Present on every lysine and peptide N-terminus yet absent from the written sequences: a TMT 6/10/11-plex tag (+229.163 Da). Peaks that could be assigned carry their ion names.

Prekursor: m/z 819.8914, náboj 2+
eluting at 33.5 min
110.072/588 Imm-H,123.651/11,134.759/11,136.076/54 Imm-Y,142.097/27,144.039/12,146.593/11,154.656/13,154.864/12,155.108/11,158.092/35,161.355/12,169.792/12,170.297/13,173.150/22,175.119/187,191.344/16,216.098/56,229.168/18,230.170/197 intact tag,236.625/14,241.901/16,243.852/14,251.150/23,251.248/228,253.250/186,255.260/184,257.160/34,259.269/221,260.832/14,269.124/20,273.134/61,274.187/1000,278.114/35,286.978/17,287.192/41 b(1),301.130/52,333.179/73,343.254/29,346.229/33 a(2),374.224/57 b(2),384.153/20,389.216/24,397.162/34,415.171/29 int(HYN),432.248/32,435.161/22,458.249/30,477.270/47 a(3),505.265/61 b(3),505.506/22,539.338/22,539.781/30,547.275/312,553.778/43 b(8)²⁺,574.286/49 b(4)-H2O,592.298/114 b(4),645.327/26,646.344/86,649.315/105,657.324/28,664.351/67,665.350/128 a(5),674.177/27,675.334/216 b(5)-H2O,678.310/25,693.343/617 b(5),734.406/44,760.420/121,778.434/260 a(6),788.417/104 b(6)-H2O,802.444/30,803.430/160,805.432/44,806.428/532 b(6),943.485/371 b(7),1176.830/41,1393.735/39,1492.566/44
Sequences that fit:
1) GSMSTIHYNTNAN (99%)
Chemical formula: C65[13C]4H108N19[15N]O24S
Theoretical neutral mass: 1637.7671 Da
Intensity explained: 46%
Backbone bonds with an ion: 8 of 12
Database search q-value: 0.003
Protein: p54 protein (p54, O49927)
Stretches of unproven order: N9-N13

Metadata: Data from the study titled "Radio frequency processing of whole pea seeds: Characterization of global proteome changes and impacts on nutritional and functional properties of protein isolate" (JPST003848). Sample from Lathyrus oleraceus subsp. oleraceus. Experimental condition: material: seed protein isolate. Digestion: trypsin. Acquisition instrument: Q Exactive.